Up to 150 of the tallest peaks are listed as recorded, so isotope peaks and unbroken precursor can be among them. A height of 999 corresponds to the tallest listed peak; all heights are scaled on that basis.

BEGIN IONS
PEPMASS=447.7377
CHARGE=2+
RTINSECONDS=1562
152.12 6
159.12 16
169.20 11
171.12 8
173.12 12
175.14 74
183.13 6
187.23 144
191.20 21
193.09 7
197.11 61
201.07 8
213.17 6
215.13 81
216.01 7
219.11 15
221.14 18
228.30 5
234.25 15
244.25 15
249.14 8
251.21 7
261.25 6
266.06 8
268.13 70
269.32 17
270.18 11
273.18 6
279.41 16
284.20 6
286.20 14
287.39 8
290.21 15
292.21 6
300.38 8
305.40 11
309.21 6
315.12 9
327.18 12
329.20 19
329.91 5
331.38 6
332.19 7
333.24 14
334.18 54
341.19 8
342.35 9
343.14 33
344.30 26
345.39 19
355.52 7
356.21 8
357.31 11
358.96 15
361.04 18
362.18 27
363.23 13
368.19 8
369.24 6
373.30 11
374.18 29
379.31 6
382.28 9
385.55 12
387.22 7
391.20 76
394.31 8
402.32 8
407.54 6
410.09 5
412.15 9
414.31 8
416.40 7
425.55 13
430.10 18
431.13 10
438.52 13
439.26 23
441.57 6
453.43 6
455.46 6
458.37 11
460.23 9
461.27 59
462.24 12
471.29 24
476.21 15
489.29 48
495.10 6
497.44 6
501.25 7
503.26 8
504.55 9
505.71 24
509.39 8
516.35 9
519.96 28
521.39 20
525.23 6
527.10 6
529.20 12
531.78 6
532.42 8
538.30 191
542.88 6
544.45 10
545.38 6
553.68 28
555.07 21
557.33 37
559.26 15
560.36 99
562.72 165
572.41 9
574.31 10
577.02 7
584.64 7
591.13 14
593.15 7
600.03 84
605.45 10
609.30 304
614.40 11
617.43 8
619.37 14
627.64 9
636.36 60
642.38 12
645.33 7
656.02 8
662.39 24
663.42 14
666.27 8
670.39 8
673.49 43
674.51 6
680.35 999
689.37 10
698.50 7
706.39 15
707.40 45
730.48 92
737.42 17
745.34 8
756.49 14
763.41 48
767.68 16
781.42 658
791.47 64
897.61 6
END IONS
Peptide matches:
* ITAAFTDR (confidence 0.99)
Chemical formula: C39H63N11O13
Monoisotopic mass: 893.4607 Da
Error: +0.2 ppm
Share of listed intensity explained: 55%
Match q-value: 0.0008
Precursor neutral mass: 893.461 Da
Residues whose order the peaks leave open: T6-D7
Ions assigned:
175.14  y1
391.20  y3
538.30  y4
609.30  y5
680.35  y6
781.42  y7
215.13  b2
374.18  y3-17
662.39  y6-18
763.41  y7-18
197.11  b2-18
268.13  b3-18
187.23  a2

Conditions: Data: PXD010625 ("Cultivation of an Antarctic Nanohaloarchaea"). Sample conditions: run type: fraction series; organism: Candidatus Nanohaloarchaeum antarcticus with Halorubrum lacusprofundi (enrichment co-culture); material: cells (whole cell protein extract); extract: SDS-PAGE gel slice, in-gel trypsin digest; fraction: gel slice below 52 kDa. The proteins underwent trypsin digestion. Instrument for these spectra: Orbitrap Fusion Lumos. Low-resolution MS/MS; allow 0.5 m/z on fragment masses.